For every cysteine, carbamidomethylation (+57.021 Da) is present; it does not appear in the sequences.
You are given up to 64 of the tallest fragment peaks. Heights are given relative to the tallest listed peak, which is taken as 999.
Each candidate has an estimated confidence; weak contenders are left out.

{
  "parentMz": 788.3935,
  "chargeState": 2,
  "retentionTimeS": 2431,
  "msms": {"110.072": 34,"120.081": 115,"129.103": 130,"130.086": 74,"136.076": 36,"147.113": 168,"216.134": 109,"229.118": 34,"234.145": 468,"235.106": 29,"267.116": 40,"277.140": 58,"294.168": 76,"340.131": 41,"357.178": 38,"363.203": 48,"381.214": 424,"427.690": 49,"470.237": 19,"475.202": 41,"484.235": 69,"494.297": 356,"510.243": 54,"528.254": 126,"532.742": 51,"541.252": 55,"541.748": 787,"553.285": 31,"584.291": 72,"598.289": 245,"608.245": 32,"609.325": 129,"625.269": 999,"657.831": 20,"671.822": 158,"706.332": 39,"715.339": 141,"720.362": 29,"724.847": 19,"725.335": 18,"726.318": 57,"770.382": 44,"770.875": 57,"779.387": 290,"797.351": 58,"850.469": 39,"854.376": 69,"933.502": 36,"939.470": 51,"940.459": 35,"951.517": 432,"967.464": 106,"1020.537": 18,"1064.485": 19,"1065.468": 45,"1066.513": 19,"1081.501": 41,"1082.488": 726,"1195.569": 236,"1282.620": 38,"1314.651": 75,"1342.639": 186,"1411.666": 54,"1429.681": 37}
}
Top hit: HRESN(+0.98)TAGIDIFSK, secure, 99%
Modified residues: deamidation on N5
Molecular formula: C67H106N20O24
Precursor mass error: +2.3 ppm
Explained intensity: 91%
Protein: Chloride intracellular channel protein 5 (CLIC5, Q9NZA1)
Protein's organism: Homo sapiens
Measured neutral mass: 1574.772 Da
Annotated peaks: b5 (625.269), b10²⁺ (541.748), b10 (1082.488), y2 (234.145), y9 (951.517), y3 (381.214), y4 (494.297), precursor-H2O²⁺ (779.387), b11²⁺ (598.289), b11 (1195.569), b12 (1342.639), y1 (147.113), b12²⁺ (671.822), b13²⁺ (715.339), y1-H2O (129.103), y5 (609.325), immonium F (120.081), y2-H2O (216.134), b9 (967.464), b2 (294.168), a12 (1314.651), y1-NH3 (130.086), b9²⁺ (484.235), b8 (854.376), b7 (797.351), b2-NH3 (277.140), b6 (726.318), b4 (510.243), b13-H2O (1411.666), b10-H2O²⁺ (532.742), a9 (939.470), b8²⁺ (427.690), y3-H2O (363.203), b10-NH3 (1065.468), y8 (850.469), b13-H2O²⁺ (706.332), internal-AGID (357.178), y12 (1282.620), b13 (1429.681), y9-H2O (933.502), immonium H (110.072), internal-ID (229.118), b5-NH3 (608.245), internal-FS (235.106), b10-H2O (1064.485)

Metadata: Source species: Homo sapiens. Protein cleavage by trypsin. How were the ions fragmented? By HCD.